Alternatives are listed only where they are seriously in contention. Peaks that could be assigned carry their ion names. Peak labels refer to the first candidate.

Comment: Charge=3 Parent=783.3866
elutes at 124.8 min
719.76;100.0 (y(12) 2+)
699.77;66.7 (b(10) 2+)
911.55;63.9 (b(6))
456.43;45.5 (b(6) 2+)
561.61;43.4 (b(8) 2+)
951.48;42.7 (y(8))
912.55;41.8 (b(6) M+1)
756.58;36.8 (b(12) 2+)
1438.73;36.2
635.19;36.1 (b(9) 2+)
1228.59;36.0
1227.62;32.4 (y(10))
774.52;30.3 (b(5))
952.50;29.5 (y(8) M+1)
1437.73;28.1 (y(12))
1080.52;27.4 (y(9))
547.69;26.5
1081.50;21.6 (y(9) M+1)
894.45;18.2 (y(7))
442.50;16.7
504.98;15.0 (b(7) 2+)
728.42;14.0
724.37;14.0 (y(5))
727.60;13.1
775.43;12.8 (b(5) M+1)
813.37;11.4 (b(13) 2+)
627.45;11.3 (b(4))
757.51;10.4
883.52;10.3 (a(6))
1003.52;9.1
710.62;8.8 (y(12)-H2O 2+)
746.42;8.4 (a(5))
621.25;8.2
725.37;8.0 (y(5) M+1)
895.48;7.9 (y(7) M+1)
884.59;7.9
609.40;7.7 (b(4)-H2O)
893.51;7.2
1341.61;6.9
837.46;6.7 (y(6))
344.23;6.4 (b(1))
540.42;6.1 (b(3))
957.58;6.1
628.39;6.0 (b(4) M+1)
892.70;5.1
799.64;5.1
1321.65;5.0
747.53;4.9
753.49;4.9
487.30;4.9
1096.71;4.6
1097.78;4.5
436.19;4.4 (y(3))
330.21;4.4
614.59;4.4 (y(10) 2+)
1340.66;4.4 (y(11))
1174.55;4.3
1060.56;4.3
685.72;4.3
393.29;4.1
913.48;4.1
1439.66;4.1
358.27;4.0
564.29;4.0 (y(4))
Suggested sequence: (tmt)-NPVSFHPLFEGGLC(cam)QTC(cam)R
Assignment confidence: 99%
PTMs: a TMT 6/10/11-plex tag on the N-terminus, carbamidomethylation on C14 and carbamidomethylation on C17 | Calculated mass: 2347.1404 Da | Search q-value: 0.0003 | Source protein: DNA (cytosine-5)-methyltransferase 3B (DNMT3B, Q9UBC3) | Taxon: Homo sapiens | Neutral mass: 2347.138 Da | Order taken from the database: P2-V3, T16-R18

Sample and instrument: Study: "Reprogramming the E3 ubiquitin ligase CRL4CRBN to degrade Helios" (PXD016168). The sample derives from Homo sapiens. The sample: run type: fraction series; strain: Jurkat; material: cells; health: T-cell acute lymphoblastic leukemia cell line; time: 4 hours; tmt channels: vehicle (DMSO) x3, ALV1 1 µM, ALV2 1 µM; fraction: 22. The proteins were cleaved with trypsin. Fragmentation by CID; spectra measured on Orbitrap Fusion Lumos. MS2 resolution: low (0.5 m/z tolerance).